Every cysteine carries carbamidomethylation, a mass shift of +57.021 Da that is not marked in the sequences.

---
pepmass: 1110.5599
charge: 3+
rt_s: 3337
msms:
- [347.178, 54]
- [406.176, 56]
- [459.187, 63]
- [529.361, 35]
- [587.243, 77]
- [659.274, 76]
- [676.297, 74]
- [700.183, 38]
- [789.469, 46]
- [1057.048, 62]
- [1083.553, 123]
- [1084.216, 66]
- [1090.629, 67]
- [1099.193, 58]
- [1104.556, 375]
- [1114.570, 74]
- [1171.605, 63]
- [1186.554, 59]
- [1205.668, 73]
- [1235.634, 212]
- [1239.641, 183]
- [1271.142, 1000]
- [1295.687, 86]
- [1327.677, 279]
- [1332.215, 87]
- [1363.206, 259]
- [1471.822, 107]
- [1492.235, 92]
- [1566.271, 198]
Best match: QAFEEAIAELDTLGEESYKDSTLIM[Oxidation]QLLR, probable, 90%
Modified residues: oxidation on M25
Elemental formula: C145H233N35O52S
Monoisotopic mass: 3328.6385 Da
Mass error: +5.8 ppm
Cleavages seen: 10 of 28
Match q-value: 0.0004
Observed mass: 3328.658 Da
Residues whose order the peaks leave open: Q1-F3, E9-L10, T12-K19, S21-L23, I24-R29
Identified fragments: [(1271.142, "y22²⁺"), (1104.556, "precursor-H2O³⁺"), (1327.677, "y23²⁺"), (1363.206, "y24²⁺"), (1235.634, "y21²⁺"), (1492.235, "y26²⁺"), (1295.687, "y23-CH4SO²⁺"), (587.243, "b5-H2O"), (659.274, "b6-NH3"), (1114.570, "y19²⁺"), (676.297, "b6"), (1205.668, "y10"), (1090.629, "y9"), (459.187, "b4-NH3"), (1057.048, "y18²⁺"), (347.178, "b3"), (789.469, "y6")]

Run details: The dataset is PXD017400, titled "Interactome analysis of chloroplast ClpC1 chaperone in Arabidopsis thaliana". The analysed material came from Arabidopsis thaliana. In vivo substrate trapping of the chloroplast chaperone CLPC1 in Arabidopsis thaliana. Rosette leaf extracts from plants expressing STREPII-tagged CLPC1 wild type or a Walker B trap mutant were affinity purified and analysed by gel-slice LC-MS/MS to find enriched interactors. The sample: material: rosette leaf, StrepTactin affinity eluate. Proteolysis was carried out with trypsin. Which instrument? Q Exactive.